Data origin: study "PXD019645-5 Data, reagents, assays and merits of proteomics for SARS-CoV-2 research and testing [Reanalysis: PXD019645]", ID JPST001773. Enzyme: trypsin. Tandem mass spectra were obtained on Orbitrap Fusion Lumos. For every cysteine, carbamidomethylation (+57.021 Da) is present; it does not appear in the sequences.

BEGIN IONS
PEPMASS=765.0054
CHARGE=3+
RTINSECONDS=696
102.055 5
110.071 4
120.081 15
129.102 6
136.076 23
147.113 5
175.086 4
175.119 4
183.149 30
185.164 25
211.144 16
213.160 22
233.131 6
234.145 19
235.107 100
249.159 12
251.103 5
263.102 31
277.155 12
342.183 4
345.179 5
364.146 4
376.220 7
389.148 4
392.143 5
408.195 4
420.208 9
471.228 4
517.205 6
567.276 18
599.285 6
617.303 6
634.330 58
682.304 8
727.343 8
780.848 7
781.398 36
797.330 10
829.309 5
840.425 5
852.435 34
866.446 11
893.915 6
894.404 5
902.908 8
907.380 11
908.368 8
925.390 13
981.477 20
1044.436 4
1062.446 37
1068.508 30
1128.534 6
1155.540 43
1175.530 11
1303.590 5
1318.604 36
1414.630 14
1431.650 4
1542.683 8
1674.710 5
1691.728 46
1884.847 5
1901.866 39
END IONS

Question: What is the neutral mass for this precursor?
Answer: 2291.994 Da, the result of (m/z minus 1.00728) times 3.

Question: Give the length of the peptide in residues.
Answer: 19 residues in total.

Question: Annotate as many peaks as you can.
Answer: y(1) +K = 147.113 | y(2) +S = 234.145 | y(4) +GE = 420.208 | y(5) +F = 567.276 | y(6) +D = 682.304 | y(7) +D = 797.330 | y(8) +Q = 925.390 | y(9) +H = 1062.446 | y(10) +I = 1175.530 | y(11) +Q = 1303.590 | y(12) +Q = 1431.650 | y(13)++ +E = 780.848 | y(14) +M = 1691.728 | y(15)++ +I = 902.908 | y(16) +P = 1901.866 | b(2) +DF = 263.102 | b(3) +E = 392.143 | y(1)-H2O = 129.102 | y(3)-H2O = 345.179 | y(8)-H2O = 907.380 | y(8)-NH3 = 908.368 | y(9)-H2O = 1044.436 | y(12)-NH3 = 1414.630 | y(13)-H2O = 1542.683 | y(14)-NH3 = 1674.710 | y(15)-NH3++ = 894.404 | y(16)-NH3 = 1884.847 | a(2) = 235.107 | a(3) = 364.146 | internal PI-CO = 183.149 | internal PI = 211.144 | internal PIM = 342.183 | internal MEQ = 389.148 | internal EPIM = 471.228 | internal MEQQ = 517.205 | internal PIMEQ = 599.285 | internal PIMEQQ = 727.343 | imm. E = 102.055 | imm. H = 110.071 | imm. F = 120.081

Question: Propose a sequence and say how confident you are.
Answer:
1) DFEPIMEQQIHQDDFGESK - 0.99

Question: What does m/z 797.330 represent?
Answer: Assignment for m/z 797.330: y(7), i.e. the last 7 residues (DDFGESK), charge 1+.

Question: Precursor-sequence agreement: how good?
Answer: With a calculated m/z of 765.0074, the error comes to -2.7 ppm.

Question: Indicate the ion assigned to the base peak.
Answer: The peak at m/z 235.107 comes from a(2), that is, the first 2 residues (DF), charge 1+, minus CO.